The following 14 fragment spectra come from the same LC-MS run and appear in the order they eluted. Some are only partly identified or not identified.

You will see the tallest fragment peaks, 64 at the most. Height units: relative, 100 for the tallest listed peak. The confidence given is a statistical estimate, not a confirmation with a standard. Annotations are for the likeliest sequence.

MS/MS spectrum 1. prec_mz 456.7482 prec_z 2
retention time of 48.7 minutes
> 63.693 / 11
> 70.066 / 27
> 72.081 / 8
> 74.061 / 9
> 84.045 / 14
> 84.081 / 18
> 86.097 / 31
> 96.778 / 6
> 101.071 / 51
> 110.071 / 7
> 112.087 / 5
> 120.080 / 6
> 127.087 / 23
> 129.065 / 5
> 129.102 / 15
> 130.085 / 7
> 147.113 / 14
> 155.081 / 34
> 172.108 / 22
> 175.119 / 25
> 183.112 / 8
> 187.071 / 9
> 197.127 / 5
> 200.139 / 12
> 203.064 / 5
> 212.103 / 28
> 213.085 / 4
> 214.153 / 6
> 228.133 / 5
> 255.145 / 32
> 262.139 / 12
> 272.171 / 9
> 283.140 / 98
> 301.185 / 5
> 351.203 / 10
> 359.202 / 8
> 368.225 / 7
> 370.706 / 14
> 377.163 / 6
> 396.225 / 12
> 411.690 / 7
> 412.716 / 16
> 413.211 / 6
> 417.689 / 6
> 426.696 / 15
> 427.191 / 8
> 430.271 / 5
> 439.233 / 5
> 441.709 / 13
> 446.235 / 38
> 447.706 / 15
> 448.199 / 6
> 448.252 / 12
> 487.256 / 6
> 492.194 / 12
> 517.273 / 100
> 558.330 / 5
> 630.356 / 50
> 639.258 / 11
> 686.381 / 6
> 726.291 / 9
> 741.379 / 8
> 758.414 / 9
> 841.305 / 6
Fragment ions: 175.119 -> y1 +R, 272.171 -> y2 +P, 359.202 -> y3 +S, 446.235 -> y4 +S, 517.273 -> y5 +A, 630.356 -> y6 +I, 758.414 -> y7 +Q, 155.081 -> b2 +(+26)-AG, 283.140 -> b3 +Q, 396.225 -> b4 +I, 370.706 -> y7-18(2+), 127.087 -> a2, 255.145 -> a3, 70.066 -> imm P, 84.045 -> imm Q-17, 86.097 -> imm L/I, 101.071 -> imm Q, 112.087 -> imm R-17
Potential peptides:
1) (+26)-AGQIASSPR (high, 90%)

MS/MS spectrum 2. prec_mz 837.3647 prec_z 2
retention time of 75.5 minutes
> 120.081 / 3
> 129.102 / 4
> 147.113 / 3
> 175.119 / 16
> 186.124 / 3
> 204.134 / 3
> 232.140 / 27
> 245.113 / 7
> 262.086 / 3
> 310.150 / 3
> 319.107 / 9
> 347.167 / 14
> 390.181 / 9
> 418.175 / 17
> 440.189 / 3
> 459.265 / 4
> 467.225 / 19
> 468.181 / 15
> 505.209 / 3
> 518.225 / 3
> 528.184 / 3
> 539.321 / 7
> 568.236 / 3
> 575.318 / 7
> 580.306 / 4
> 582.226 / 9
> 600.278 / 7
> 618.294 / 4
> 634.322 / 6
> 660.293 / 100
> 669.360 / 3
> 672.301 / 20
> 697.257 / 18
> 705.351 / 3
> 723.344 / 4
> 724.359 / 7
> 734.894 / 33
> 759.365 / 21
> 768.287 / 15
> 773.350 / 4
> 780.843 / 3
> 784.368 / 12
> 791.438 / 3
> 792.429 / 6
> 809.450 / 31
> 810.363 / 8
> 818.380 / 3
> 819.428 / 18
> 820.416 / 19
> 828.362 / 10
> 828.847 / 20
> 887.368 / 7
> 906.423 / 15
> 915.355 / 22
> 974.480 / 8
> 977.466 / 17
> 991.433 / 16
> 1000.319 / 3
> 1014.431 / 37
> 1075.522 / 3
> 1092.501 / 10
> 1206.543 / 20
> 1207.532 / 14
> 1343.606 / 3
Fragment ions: 175.119 -> y1 +R, 232.140 -> y2 +G, 347.167 -> y3 +D, 660.293 -> y6 +PTD, 759.365 -> y7 +V, 906.423 -> y8 +F, 977.466 -> y9 +A, 1092.501 -> y10 +D, 1206.543 -> y11 +N, 1343.606 -> y12 +H, 672.301 -> y12(2+), 468.181 -> b4, 582.226 -> b5 +N, 697.257 -> b6 +D, 768.287 -> b7 +A, 915.355 -> b8 +F, 1014.431 -> b9 +V, 440.189 -> a4, 887.368 -> a8, 828.362 -> precursor-18(2+), 828.847 -> precursor-17(2+), 120.081 -> imm F
Potential peptides:
1) (cam)-GSEHNDAFVPTDDGR (low, 60%)
2) GSE(cam)HNDAFVPTDDGR (very low, 10%)
Localization is not certain.

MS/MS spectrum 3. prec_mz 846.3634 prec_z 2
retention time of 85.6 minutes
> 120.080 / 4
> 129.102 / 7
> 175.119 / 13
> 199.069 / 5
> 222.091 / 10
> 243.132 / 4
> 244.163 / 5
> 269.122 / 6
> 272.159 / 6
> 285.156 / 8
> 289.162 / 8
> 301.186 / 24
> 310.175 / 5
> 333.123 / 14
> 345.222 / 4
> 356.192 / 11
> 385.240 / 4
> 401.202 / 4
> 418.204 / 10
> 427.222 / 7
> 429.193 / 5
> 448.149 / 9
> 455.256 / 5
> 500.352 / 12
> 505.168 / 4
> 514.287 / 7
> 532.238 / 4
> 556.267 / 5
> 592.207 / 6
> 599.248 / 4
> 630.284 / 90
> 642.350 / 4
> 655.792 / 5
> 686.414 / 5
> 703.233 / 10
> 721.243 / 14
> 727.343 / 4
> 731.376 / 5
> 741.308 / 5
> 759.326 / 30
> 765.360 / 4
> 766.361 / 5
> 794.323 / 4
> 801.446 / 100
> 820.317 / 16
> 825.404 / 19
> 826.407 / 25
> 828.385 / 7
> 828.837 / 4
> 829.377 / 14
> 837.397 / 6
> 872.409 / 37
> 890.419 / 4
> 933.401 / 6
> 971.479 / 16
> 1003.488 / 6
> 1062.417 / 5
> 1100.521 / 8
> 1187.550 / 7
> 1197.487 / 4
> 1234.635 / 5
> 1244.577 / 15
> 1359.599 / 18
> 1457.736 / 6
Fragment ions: 175.119 -> y1 +R, 289.162 -> y2 +N, 418.204 -> y3 +E, 630.284 -> y5 +PD, 759.326 -> y6 +E, 872.409 -> y7 +L, 971.479 -> y8 +V, 1100.521 -> y9 +E, 1187.550 -> y10 +S, 1244.577 -> y11 +G, 1359.599 -> y12 +D, 333.123 -> b2 +(cam)-M(ox)Q, 448.149 -> b3 +D, 505.168 -> b4 +G, 592.207 -> b5 +S, 721.243 -> b6 +E, 820.317 -> b7 +V, 933.401 -> b8 +L, 269.122 -> b2-64, 703.233 -> b6-18, 243.132 -> int LE
Potential peptides:
1) (cam)-M(ox)QDGSEVLEPDENR (moderate, 70%)

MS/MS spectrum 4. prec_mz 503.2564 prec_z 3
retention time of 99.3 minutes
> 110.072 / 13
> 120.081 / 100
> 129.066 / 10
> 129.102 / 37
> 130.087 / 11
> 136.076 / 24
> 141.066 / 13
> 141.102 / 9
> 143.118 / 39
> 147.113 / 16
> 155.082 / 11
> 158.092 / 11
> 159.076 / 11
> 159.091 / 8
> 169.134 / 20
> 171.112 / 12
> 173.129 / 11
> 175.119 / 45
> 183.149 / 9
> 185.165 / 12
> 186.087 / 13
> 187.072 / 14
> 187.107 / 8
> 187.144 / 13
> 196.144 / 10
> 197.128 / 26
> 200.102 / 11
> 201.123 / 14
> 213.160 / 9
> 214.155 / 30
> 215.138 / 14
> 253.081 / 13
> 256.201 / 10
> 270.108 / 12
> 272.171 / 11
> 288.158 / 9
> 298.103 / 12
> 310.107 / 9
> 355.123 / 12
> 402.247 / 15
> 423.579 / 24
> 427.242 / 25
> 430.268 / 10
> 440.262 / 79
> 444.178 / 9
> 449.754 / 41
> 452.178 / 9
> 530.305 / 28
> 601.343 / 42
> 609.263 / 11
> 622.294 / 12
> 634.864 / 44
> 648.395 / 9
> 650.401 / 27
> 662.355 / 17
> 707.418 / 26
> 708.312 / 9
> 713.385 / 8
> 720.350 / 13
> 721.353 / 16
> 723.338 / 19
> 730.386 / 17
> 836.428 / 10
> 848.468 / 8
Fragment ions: 175.119 -> y1 +R, 402.247 -> y3 +QV, 530.305 -> y4 +Q, 601.343 -> y5 +A, 730.386 -> y6 +E, 215.138 -> b2 +IT, 158.092 -> y1-17, 197.128 -> b2-18, 187.144 -> a2, 120.081 -> imm F
Potential peptides:
1) ITQASEFEAQQVR at M+1 (very high, 99%)

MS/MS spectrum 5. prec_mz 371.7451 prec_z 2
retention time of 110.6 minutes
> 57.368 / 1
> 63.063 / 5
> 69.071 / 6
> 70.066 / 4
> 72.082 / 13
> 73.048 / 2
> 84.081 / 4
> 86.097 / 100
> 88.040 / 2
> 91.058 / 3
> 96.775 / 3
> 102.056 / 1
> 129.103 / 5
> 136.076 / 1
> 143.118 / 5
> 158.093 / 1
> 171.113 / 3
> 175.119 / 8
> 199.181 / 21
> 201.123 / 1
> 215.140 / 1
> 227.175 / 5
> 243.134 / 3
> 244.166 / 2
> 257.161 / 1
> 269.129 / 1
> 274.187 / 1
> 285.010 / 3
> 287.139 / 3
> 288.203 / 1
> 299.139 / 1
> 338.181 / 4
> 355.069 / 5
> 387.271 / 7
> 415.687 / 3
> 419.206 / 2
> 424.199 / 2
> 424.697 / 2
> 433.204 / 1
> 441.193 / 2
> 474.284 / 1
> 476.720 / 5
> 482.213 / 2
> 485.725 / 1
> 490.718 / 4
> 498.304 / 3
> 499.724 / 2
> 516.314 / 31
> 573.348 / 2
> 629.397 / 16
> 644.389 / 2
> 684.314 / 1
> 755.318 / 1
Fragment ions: no ion series assigned
Potential peptides: no reliable match

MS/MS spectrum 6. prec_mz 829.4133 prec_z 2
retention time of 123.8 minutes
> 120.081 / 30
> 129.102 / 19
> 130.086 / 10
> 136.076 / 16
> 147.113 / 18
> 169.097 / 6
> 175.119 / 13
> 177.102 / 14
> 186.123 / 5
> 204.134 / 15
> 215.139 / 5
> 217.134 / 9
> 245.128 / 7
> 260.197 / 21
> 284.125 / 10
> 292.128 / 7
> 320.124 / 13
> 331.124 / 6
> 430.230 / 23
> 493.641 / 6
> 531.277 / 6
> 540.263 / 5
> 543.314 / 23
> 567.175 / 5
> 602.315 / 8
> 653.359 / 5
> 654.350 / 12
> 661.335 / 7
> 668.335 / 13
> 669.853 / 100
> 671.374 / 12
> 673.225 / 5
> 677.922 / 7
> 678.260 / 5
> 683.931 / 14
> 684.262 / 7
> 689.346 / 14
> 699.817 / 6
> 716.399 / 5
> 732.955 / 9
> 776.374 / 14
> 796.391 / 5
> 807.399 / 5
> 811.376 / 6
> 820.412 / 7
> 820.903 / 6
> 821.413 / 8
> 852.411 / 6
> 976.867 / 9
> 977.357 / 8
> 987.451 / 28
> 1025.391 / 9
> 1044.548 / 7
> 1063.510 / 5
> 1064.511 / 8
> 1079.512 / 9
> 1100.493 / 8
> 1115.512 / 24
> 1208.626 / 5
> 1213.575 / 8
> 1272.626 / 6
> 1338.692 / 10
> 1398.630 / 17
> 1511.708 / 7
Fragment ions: 147.113 -> y1 +K, 260.197 -> y2 +L, 543.314 -> y5 +PGE, 671.374 -> y6 +Q, 1338.692 -> y12, 669.853 -> y12(2+), 320.124 -> b2 +(cam)-FD, 987.451 -> b8, 1115.512 -> b9 +Q, 1398.630 -> b12 +PGE, 699.817 -> b12(2+), 1511.708 -> b13 +L, 129.102 -> y1-18, 130.086 -> y1-17, 653.359 -> y6-18, 654.350 -> y6-17, 661.335 -> y12-17(2+), 177.102 -> a1, 292.128 -> a2, 820.412 -> precursor-18(2+), 820.903 -> precursor-17(2+), 284.125 -> int PGE, 668.335 -> int PLREGD, 120.081 -> imm F
Potential peptides:
1) (cam)-FDPLREGDQPGELK (very low, 25%)
2) FD(cam)PLREGDQPGELK (very low, 10%)
Localization is not certain.

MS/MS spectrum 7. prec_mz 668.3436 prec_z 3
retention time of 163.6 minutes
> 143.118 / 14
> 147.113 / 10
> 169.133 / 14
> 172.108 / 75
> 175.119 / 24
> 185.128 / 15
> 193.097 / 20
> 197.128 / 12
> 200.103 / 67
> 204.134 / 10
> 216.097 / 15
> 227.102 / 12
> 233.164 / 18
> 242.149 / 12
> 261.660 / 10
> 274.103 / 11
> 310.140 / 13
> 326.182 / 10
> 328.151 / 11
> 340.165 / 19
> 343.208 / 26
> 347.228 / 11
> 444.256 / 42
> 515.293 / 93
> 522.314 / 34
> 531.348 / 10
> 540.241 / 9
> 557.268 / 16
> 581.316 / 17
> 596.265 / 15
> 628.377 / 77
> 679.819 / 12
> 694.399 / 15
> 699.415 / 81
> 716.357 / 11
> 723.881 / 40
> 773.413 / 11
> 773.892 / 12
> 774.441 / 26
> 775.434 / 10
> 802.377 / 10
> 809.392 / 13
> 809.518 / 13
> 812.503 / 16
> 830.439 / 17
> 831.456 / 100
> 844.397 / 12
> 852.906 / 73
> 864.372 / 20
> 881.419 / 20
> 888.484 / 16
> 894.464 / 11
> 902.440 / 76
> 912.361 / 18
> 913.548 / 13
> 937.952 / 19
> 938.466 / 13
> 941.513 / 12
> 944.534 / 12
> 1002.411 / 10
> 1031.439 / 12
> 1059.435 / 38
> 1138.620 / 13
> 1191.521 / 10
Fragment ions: 175.119 -> y1 +R, 343.208 -> y3 +PA, 172.108 -> y3(2+), 444.256 -> y4 +T, 515.293 -> y5 +A, 628.377 -> y6 +L, 699.415 -> y7 +A, 812.503 -> y8 +L, 913.548 -> y9 +T, 581.316 -> y11(2+) +PE(na), 723.881 -> y14(2+) +GLD, 773.413 -> y15(2+) +V, 830.439 -> y16(2+) +N, 894.464 -> y17(2+) +Q, 216.097 -> b2 +TN, 557.268 -> b5 +QNV, 1191.521 -> b11, 326.182 -> y3-17, 540.241 -> b5-17
Potential peptides:
1) TNQNVGLDPETLALATPAR + a sodium ion in place of a proton (+21.982 Da) (site open) (high, 90%)

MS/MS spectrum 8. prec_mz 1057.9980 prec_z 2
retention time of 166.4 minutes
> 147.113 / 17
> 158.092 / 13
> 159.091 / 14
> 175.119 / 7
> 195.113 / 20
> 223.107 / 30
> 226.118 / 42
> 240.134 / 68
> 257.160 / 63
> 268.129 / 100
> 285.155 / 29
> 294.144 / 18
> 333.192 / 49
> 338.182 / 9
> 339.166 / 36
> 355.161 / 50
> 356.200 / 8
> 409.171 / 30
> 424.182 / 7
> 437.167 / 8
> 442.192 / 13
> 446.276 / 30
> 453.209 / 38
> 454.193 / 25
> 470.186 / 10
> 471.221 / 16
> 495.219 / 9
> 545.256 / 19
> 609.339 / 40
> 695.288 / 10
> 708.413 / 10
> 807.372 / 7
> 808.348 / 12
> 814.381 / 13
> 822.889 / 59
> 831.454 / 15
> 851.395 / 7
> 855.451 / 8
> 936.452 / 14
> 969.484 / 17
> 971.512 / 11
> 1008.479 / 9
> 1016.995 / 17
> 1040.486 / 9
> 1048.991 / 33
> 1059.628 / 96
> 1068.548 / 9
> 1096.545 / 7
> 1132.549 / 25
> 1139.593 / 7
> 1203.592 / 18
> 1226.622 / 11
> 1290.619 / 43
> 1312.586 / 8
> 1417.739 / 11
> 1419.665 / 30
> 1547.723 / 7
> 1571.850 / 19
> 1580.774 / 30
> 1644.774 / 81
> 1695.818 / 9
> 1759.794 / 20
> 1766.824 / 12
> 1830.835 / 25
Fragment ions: no ion series assigned
Potential peptides: unassigned

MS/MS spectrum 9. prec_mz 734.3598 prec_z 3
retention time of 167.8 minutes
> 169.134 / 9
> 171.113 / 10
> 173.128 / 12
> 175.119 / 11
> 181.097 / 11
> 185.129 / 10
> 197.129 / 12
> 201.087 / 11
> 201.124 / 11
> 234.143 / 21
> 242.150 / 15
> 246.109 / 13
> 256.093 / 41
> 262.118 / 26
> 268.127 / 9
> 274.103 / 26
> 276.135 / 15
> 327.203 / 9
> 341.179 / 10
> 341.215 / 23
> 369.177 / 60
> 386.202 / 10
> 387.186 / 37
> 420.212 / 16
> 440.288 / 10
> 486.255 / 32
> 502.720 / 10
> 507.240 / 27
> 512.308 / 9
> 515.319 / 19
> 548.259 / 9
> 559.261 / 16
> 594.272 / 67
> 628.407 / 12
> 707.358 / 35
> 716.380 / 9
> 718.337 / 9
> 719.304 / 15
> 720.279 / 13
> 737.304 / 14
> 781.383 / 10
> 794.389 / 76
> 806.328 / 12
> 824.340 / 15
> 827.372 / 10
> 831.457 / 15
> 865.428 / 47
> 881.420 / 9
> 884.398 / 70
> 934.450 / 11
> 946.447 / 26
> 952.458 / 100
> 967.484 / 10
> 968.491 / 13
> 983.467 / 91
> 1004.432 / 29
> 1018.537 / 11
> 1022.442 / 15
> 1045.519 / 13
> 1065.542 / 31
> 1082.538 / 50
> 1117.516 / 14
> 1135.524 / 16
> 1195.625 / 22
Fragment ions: 234.143 -> y2 +SK, 420.212 -> y4 +AD, 507.240 -> y5 +S, 594.272 -> y6 +S, 707.358 -> y7 +L, 794.389 -> y8 +S, 865.428 -> y9 +A, 952.458 -> y10 +S, 1065.542 -> y11 +L, 262.118 -> b2 +FN, 737.304 -> b7, 824.340 -> b8 +S, 1022.442 -> b10 +PT, 1135.524 -> b11 +L, 934.450 -> y10-18, 719.304 -> b7-18, 720.279 -> b7-17, 806.328 -> b8-18, 1004.432 -> b10-18, 1117.516 -> b11-18, 173.128 -> int LS-28, 201.124 -> int LS, 246.109 -> int SAS, 256.093 -> int SAD-18, 274.103 -> int SAD, 512.308 -> int PTLLS
Potential peptides:
1) FNSSDSVSPTLLSASLSSADSK at M+1 (very high, 99%)

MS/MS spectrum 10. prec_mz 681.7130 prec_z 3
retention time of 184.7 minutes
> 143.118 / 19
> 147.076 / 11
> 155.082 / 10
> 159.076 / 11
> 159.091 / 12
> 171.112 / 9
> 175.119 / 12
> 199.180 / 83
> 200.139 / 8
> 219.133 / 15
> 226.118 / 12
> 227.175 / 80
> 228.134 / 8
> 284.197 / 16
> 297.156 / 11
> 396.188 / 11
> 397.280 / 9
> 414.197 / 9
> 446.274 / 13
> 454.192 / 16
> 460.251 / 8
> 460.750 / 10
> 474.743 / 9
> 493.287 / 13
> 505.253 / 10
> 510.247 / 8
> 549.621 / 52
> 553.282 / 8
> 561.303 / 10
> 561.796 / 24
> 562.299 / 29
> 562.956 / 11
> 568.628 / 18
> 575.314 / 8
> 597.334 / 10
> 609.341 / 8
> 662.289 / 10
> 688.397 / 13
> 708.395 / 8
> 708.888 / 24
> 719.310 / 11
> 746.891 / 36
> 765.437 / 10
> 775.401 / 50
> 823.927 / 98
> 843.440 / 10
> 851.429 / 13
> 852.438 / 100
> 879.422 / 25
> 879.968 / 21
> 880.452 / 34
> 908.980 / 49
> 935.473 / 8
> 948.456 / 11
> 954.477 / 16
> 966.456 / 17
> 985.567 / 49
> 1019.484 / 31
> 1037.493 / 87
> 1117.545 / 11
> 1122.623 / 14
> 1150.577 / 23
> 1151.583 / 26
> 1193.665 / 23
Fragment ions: 175.119 -> y1 +R, 446.274 -> y4 +ALS, 575.314 -> y5 +E, 688.397 -> y6 +L, 985.567 -> y9 +PTV, 493.287 -> y9(2+), 1122.623 -> y10 +H, 1193.665 -> y11 +A, 597.334 -> y11(2+), 746.891 -> y14(2+) +PSN(deam), 775.401 -> y15(2+) +G, 823.927 -> y16(2+) +P, 852.438 -> y17(2+) +G, 568.628 -> y17(3+), 908.980 -> y18(2+) +L, 227.175 -> b2 +LL, 397.280 -> b4 +LG, 843.440 -> y17-18(2+), 199.180 -> a2, 143.118 -> int LG-28, 155.082 -> int GP, 171.112 -> int LG, 284.197 -> int LLG, 454.192 -> int PGPSN(deam)
Potential peptides:
1) LLLGPGPSN(deam)AHPTVLEALSR (high, 95%)

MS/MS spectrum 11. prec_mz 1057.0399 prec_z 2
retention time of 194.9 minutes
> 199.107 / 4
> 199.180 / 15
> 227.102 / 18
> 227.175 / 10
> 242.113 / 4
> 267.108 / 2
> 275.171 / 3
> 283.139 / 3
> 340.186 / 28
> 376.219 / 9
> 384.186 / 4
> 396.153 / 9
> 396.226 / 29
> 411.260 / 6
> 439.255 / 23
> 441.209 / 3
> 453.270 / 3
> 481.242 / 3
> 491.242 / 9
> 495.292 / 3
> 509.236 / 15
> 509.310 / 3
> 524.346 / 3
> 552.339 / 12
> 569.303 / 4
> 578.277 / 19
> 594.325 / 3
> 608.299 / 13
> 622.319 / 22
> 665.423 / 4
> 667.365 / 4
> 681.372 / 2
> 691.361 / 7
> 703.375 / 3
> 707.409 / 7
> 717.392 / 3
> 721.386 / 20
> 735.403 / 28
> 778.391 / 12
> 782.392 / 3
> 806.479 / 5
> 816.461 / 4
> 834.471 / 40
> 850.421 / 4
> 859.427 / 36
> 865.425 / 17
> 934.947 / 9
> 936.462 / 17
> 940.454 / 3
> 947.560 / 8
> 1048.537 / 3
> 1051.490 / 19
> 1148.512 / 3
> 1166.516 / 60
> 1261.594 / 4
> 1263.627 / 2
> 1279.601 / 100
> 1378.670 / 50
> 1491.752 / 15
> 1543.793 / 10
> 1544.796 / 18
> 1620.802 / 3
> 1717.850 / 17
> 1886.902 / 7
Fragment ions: no ion series assigned
Potential peptides: unknown

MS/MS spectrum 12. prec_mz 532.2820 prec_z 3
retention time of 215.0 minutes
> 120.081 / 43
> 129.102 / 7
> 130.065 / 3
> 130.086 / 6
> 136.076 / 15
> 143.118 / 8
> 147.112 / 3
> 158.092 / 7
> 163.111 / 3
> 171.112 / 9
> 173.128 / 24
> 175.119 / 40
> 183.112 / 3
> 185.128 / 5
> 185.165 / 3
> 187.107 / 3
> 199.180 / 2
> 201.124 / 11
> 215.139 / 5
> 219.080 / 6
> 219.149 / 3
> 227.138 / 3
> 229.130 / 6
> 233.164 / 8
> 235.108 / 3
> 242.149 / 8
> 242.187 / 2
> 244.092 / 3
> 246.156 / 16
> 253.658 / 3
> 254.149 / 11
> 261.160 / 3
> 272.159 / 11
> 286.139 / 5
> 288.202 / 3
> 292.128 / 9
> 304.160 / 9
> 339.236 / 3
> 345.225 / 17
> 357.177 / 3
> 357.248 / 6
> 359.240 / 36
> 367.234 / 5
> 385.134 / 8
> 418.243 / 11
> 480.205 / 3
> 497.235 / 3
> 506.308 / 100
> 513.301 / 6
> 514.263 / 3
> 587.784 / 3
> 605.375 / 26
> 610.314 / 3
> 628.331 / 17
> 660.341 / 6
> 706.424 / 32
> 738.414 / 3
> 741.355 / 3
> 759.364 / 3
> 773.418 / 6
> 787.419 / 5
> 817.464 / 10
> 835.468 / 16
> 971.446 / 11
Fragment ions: 175.119 -> y1 +R, 246.156 -> y2 +A, 359.240 -> y3 +L, 506.308 -> y4 +F, 253.658 -> y4(2+), 605.375 -> y5 +V, 706.424 -> y6 +T, 835.468 -> y7 +E, 171.112 -> b2 +LG, 272.159 -> b3 +T, 513.301 -> b5 +LQ, 628.331 -> b6 +D, 759.364 -> b7 +M, 158.092 -> y1-17, 229.130 -> y2-17, 817.464 -> y7-18, 254.149 -> b3-18, 367.234 -> b4-18, 610.314 -> b6-18, 741.355 -> b7-18, 971.446 -> b9-18, 143.118 -> a2, 173.128 -> int TV-28, 183.112 -> int TV-18, 185.128 -> int LA, 201.124 -> int TV, 215.139 -> int TL, 233.164 -> int FL-28, 242.149 -> int LQ, 244.092 -> int QD, 261.160 -> int FL, 357.177 -> int LQD, 120.081 -> imm F
Potential peptides:
1) LGTLQDMETVFLAR at M+1 (very high, 99%)

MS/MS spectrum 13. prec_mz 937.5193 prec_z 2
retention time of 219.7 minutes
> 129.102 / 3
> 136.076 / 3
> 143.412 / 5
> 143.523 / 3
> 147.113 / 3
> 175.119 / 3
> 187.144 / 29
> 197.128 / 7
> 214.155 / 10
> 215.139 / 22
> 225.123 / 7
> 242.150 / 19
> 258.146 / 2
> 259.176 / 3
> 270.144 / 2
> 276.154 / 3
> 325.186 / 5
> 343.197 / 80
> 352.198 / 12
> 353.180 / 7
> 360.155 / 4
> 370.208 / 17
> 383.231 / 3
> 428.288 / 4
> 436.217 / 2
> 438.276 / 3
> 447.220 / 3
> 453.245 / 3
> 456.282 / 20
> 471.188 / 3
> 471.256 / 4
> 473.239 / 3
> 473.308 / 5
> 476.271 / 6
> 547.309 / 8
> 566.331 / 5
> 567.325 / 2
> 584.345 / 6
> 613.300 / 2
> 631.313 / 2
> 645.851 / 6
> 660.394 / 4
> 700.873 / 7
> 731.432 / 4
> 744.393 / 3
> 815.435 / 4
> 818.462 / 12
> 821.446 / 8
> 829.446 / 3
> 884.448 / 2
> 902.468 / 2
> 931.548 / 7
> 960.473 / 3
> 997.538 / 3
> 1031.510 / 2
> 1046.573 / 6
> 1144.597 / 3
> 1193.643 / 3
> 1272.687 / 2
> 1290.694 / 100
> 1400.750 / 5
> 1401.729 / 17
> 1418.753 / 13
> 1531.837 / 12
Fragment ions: 147.113 -> y1 +K, 276.154 -> y2 +E, 476.271 -> y4 +SI, 547.309 -> y5 +A, 660.394 -> y6 +L, 731.432 -> y7 +A, 818.462 -> y8 +S, 931.548 -> y9 +I, 1046.573 -> y10 +D, 1193.643 -> y11 +F, 1290.694 -> y12 +P, 645.851 -> y12(2+), 1418.753 -> y13 +Q, 1531.837 -> y14 +I, 215.139 -> b2 +TI, 343.197 -> b3 +Q, 456.282 -> b4 +I, 584.345 -> b5 +Q, 129.102 -> y1-18, 258.146 -> y2-18, 1272.687 -> y12-18, 1400.750 -> y13-18, 1401.729 -> y13-17, 700.873 -> y13-18(2+), 821.446 -> y15-18(2+), 197.128 -> b2-18, 325.186 -> b3-18, 438.276 -> b4-18, 566.331 -> b5-18, 187.144 -> a2, 428.288 -> a4, 214.155 -> int IQ-28, 242.150 -> int IQ, 360.155 -> int PFD, 370.208 -> int QIQ, 473.239 -> int PFDI, 631.313 -> int PFDISA
Potential peptides:
1) TIQIQPFDISALASIEK (very high, 99%)

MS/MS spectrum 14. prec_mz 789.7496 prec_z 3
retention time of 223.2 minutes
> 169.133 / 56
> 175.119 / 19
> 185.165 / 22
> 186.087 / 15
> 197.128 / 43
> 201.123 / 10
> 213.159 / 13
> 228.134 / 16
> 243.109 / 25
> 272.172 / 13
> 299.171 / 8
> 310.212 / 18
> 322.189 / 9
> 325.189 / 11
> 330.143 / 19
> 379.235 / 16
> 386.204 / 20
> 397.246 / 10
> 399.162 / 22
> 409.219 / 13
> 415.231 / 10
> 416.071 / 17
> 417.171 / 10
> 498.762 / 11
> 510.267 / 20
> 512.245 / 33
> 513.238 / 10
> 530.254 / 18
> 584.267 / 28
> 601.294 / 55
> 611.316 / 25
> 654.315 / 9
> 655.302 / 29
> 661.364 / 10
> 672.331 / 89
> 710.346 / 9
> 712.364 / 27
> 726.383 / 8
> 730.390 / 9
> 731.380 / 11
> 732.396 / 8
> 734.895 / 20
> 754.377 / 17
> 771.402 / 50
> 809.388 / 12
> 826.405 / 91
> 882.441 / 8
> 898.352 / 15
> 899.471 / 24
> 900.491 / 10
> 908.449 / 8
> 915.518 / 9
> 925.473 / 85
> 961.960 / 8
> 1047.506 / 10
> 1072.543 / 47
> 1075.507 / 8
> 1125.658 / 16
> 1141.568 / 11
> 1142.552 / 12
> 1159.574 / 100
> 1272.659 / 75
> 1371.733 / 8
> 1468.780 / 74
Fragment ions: 175.119 -> y1 +R, 322.189 -> y2 +F, 409.219 -> y3 +S, 510.267 -> y4 +T, 611.316 -> y5 +T, 712.364 -> y6 +T, 826.405 -> y7 +N, 925.473 -> y8 +V, 1072.543 -> y9 +F, 1159.574 -> y10 +S, 1272.659 -> y11 +L, 1371.733 -> y12 +V, 1468.780 -> y13 +P, 734.895 -> y13(2+), 243.109 -> b2 +(cam)-AN, 330.143 -> b3 +S, 417.171 -> b4 +S, 530.254 -> b5 +L, 601.294 -> b6 +A, 672.331 -> b7 +A, 771.402 -> b8 +V, 908.449 -> y8-17, 1141.568 -> y10-18, 1142.552 -> y10-17, 726.383 -> y13-17(2+), 399.162 -> b4-18, 512.245 -> b5-18, 584.267 -> b6-17, 654.315 -> b7-18, 655.302 -> b7-17, 754.377 -> b8-17, 169.133 -> int PV-28, 185.165 -> int VL-28, 197.128 -> int PV, 201.123 -> int SL, 213.159 -> int VL, 228.134 -> int VQ, 299.171 -> int AVQ, 310.212 -> int PVL, 325.189 -> int VQP, 397.246 -> int PVLS
Potential peptides:
1) (cam)-ANSSLAAVQPVLSFVNTTTSFR (low, 50%)

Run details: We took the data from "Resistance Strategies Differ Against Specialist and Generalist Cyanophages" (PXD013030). Recorded for this sample: organism: Synechococcus; treatment: cyanophage infection. Digestion was done with trypsin. How were the spectra acquired? On Q Exactive, using HCD.